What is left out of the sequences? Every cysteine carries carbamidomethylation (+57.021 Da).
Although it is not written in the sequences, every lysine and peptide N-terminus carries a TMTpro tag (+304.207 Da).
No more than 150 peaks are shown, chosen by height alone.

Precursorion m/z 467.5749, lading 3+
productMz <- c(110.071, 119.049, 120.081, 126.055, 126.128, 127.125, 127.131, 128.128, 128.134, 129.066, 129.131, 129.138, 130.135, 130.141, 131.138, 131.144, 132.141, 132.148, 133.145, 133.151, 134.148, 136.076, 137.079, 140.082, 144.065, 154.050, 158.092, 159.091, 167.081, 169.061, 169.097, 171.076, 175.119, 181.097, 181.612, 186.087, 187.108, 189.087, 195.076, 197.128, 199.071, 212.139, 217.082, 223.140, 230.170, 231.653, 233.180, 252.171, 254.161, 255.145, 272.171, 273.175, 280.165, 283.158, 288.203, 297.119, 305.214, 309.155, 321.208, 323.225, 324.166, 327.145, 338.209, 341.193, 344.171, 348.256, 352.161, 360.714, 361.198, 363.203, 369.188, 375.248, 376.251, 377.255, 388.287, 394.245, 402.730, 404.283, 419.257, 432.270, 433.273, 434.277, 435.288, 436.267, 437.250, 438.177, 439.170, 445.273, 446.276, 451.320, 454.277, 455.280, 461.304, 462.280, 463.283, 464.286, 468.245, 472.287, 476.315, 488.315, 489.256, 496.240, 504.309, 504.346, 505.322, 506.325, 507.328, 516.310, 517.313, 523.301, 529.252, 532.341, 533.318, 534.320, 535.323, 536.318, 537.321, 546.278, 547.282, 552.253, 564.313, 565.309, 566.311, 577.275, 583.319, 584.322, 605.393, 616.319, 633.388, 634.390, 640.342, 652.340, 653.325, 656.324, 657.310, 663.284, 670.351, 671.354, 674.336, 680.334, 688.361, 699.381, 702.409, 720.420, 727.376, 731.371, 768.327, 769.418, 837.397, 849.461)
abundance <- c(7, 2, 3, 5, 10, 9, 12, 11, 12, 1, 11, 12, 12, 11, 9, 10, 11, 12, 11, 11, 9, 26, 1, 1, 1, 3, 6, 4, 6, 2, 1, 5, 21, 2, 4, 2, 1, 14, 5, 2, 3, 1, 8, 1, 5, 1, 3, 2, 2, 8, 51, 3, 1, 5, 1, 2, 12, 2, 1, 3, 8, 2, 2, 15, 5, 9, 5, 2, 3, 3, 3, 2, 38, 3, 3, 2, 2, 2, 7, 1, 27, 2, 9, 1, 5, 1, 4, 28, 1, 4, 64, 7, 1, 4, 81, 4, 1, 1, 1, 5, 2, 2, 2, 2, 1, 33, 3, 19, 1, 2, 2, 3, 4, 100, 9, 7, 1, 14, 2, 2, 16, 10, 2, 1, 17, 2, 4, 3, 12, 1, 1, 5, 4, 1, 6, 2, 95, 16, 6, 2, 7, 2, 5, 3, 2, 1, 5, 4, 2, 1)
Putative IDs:
  AGMYQGQWR	99%
Modifications: only the fixed ones
Molecular formula: C56[13C]7H94N16[15N]2O16S
Calculated mass: 1399.6991 Da
Precursor mass error: +2.7 ppm
Matched intensity: 32%
Backbone bonds with an ion: 8 of 8
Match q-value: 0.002
Organism: Homo sapiens
Precursor neutral mass: 1399.703 Da
Residues the ladder does not order: none
Annotation:
175.119 → y1
361.198 → y2
489.256 → y3
546.278 → y4
674.336 → y5
837.397 → y6
376.251 → b1
433.273 → b2
564.313 → b3
727.376 → b4
158.092 → y1-NH3
344.171 → y2-NH3
529.252 → y4-NH3
657.310 → y5-NH3
348.256 → a1
536.318 → a3
699.381 → a4
136.076 → Y immonium
159.091 → W immonium
305.214 → tag ion
126.128 → reporter ion
127.125 → reporter ion
127.131 → reporter ion
128.128 → reporter ion
128.134 → reporter ion
129.131 → reporter ion
129.138 → reporter ion
130.135 → reporter ion
130.141 → reporter ion
131.138 → reporter ion
131.144 → reporter ion
132.141 → reporter ion
132.148 → reporter ion
133.145 → reporter ion
133.151 → reporter ion
134.148 → reporter ion
137.079 → Y immonium isotope
377.255 → b1 isotope
434.277 → b2 isotope
537.321 → a3 isotope
547.282 → y4 isotope

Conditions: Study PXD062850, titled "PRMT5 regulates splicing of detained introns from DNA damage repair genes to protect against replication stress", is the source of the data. Organism(s): Homo sapiens. Experimental condition: material: Merkel cell carcinoma cells. Digestion protease: trypsin. Run on Orbitrap Eclipse, fragmented with HCD.